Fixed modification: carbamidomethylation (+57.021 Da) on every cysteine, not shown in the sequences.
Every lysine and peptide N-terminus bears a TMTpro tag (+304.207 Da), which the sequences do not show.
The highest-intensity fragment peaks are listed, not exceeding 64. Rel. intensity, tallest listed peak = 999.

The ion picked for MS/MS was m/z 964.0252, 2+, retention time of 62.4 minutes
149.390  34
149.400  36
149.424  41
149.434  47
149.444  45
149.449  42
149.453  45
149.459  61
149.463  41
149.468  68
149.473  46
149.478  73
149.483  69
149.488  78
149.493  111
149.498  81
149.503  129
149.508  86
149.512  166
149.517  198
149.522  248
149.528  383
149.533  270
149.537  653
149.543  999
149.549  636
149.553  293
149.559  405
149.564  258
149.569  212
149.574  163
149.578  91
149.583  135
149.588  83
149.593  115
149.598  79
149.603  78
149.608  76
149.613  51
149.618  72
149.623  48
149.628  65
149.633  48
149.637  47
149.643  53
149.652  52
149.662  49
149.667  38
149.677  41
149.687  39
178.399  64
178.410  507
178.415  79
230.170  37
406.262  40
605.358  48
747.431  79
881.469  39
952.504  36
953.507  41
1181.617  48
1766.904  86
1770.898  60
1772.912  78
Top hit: TAFQEALDAAGD(-18.01)K
How sure: unlikely, 35%
What each peak is: 406.26 b1 | 605.36 y3 | 747.43 y5 | 881.47 b5 | 952.50 b6 | 953.51 b6 isotope

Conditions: Derived from Homo sapiens. Conditions of this sample: strain: HCT116; material: cell lysate; extract: soluble fraction after 48-58 °C heat gradient; multiplexed treatments: water control, O-acetyl-ADP-ribose, ADP-ribose, nicotinamide, NAD, AMP (1 mM each). The peptides come from proteins digested with trypsin. Instrument: Orbitrap Fusion Lumos, HCD.